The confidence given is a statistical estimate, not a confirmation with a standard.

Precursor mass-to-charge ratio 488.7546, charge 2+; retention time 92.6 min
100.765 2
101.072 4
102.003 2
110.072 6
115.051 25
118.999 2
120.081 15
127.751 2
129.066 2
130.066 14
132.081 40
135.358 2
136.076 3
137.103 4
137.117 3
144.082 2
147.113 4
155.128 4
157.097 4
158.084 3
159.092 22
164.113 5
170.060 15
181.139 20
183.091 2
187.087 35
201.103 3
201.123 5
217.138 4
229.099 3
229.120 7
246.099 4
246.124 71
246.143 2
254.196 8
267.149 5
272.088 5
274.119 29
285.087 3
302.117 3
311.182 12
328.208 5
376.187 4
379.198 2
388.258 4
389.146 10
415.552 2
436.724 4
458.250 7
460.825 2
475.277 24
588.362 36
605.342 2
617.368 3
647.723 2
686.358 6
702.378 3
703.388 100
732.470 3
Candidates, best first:
1. SWDIFFR[Label:13C(6)] (confidence 0.99)
PTMs: a heavy SILAC label on R7
Molecular formula: C42[13C]6H63N11O11
Precursor error: +3.8 ppm
Intensity explained: 61%
Cleavages seen: 5 of 6
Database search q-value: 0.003
Taxon: Homo sapiens
Order taken from the database: S1-W2
Peak assignments: immonium F 120.08 | immonium W 159.09 | y1-NH3 164.11 | y1 181.14 | internal DI-CO 201.12 | internal DI 229.12 | a2 246.12 | b2 274.12 | y2-NH3 311.18 | y2 328.21 | internal DIF 376.19 | b3 389.15 | y6-NH3^2 436.72 | y3-NH3 458.25 | y3 475.28 | y4 588.36 | y5-NH3 686.36 | y5 703.39

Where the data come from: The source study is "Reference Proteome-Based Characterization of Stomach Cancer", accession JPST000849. Source organism: Homo sapiens. Conditions of this sample: strain: SNU-1; material: cells; health: stomach cancer; fraction: fraction 7. For digestion, trypsin was used. Measured on Q Exactive (HCD).